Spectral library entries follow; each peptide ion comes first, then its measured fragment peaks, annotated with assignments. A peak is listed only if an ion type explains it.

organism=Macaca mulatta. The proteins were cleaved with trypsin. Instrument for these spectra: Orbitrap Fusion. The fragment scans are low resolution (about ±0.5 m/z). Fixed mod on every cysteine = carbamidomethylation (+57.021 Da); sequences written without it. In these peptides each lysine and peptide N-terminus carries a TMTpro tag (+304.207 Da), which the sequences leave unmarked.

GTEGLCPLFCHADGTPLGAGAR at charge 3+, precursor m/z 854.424
561.8 = 23.5 <y12++>
592.3 = 24.3 <b3>
641.4 = 82.0 <y7>
641.8 = 27.1 <y13++>
649.3 = 17.4 <b4>
715.2 = 20.6 <y14++>
742.3 = 13.7 <y8>
762.4 = 38.5 <b5>
763.4 = 18.3 <b5 isotope>
788.9 = 32.4 <b11++>
799.4 = 93.9 <y9>
800.4 = 29.6 <y9 isotope>
820.4 = 52.5 <y16++>
824.3 = 56.1 <b12++>
881.8 = 58.7 <b13++>
914.4 = 59.5 <y10>
915.5 = 37.4 <y10 isotope>
922.4 = 100.0 <b6>
923.5 = 38.9 <b6 isotope>
952.0 = 37.3 <b15-H2O++>
960.9 = 19.5 <b15++>
985.5 = 73.7 <y11 or y19++>
1122.5 = 39.4 <y12>
1123.6 = 16.3 <y12 isotope>
1132.5 = 36.5 <b8>
1133.5 = 15.1 <b8 isotope>
1279.7 = 32.1 <b9>
1280.5 = 13.6 <b9 isotope>
1282.6 = 42.2 <y13>
1283.5 = 18.6 <y13 isotope>
1429.6 = 12.9 <y14>
1439.6 = 19.8 <b10>
1440.6 = 15.0 <b10 isotope>
Assignment confidence: 0.99

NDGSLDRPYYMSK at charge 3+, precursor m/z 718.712
451.3 = 11.8 <y1>
531.7 = 37.2 <b7++>
534.3 = 74.7 <b2>
535.2 = 14.1 <b2 isotope>
538.3 = 15.0 <y2>
625.3 = 61.4 <y7++>
669.3 = 12.4 <y3>
678.3 = 8.0 <b4>
808.9 = 7.0 <b11++>
811.4 = 100.0 <y11++>
832.5 = 9.1 <y4>
906.4 = 52.1 <b6>
907.4 = 21.5 <b6 isotope>
1092.5 = 29.2 <y6>
1093.6 = 20.6 <y6 isotope>
Assignment confidence: 0.99

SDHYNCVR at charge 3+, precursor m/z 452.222
322.7 = 66.3 <b3++>
356.2 = 10.8 <y5++>
404.2 = 21.5 <b4++>
424.7 = 27.5 <y6++>
434.2 = 22.9 <y3>
446.6 = 100.0 <precursor-H2O+++>
461.3 = 7.7 <b5++>
507.3 = 73.5 <b2>
508.3 = 22.1 <b2 isotope>
548.3 = 95.0 <y4>
590.8 = 15.6 <b7++>
626.3 = 5.4 <b3-H2O>
644.4 = 37.0 <b3>
645.4 = 13.5 <b3 isotope>
711.3 = 73.6 <y5>
Assignment confidence: 0.99

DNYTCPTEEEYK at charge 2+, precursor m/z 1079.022
420.3 = 20.8 <b1>
451.3 = 33.4 <y1>
534.3 = 16.4 <b2>
614.4 = 27.9 <y2>
669.4 = 20.8 <a3>
697.3 = 20.5 <b3>
743.5 = 25.0 <y3>
744.5 = 9.6 <y3 isotope>
780.4 = 10.8 <b4-H2O>
798.4 = 23.4 <b4>
872.5 = 29.2 <y4>
930.5 = 9.3 <a5>
940.4 = 15.8 <b5-H2O>
958.5 = 55.6 <b5>
959.4 = 17.3 <b5 isotope>
1070.0 = 15.6 <precursor-H2O++>
1199.6 = 100.0 <y7>
1200.6 = 42.7 <y7 isotope>
1285.6 = 21.5 <b8>
1359.7 = 28.9 <y8>
1360.7 = 20.3 <y8 isotope>
1414.6 = 17.7 <b9>
1415.7 = 13.9 <b9 isotope>
1460.8 = 28.5 <y9>
1461.7 = 15.6 <y9 isotope>
1543.7 = 23.8 <b10>
1544.7 = 16.8 <b10 isotope>
1623.7 = 12.6 <y10>
1706.8 = 23.3 <b11>
1707.8 = 18.6 <b11 isotope>
1737.7 = 20.8 <y11>
Assignment confidence: 0.99